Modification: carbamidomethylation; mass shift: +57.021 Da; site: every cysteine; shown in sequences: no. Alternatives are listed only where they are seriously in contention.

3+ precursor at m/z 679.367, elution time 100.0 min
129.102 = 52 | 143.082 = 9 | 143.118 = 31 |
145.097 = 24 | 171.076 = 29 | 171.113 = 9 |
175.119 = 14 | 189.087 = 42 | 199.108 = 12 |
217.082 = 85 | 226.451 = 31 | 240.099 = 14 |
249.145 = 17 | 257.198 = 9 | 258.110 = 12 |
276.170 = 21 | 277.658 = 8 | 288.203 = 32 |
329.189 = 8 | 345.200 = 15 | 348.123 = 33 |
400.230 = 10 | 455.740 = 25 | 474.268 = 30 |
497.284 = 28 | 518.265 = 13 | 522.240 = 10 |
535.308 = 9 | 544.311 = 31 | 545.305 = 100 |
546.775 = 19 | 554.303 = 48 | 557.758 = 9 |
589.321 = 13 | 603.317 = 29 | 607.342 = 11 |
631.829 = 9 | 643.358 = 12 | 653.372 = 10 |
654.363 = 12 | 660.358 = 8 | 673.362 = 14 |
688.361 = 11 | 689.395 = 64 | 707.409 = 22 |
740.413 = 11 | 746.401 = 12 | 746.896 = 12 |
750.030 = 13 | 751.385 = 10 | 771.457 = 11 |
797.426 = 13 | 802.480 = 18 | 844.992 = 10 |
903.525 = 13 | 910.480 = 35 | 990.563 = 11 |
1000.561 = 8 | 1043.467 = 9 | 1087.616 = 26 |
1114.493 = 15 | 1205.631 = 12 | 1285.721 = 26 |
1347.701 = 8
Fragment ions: nothing assigned
Call: unknown
Observed mass: 2035.079 Da

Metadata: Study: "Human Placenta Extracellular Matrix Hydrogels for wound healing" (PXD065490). Organism of origin: Homo sapiens. The study develops injectable hydrogels from decellularized human placental extracellular matrix, with and without tannic acid crosslinking, for wound healing. Proteomics was used to characterise the protein content of the decellularized placental matrix; the runs form no compared groups. Sample conditions: material: decellularized placental extracellular matrix. Enzymatic digestion was performed using trypsin. MS instrument: Orbitrap Exploris 480.